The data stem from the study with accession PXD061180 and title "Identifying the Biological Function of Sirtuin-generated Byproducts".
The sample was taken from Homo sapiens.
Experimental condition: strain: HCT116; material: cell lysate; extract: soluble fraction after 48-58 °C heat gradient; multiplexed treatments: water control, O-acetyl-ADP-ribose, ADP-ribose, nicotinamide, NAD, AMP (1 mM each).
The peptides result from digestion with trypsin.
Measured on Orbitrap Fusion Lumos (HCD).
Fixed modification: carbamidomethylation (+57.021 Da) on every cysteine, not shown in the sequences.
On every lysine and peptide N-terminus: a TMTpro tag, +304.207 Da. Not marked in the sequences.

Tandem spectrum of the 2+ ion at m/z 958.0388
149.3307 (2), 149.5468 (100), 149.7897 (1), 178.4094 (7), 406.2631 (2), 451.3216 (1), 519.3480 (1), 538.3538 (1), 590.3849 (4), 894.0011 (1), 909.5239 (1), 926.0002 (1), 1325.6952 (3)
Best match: TLAPTW[Dioxidation]EELSK, tentative
Peak labels: b1 at 406.2631 | y1 at 451.3216 | b2 at 519.3480 | y2 at 538.3538 | b3 at 590.3849 | y5 at 909.5239 | y8 at 1325.6952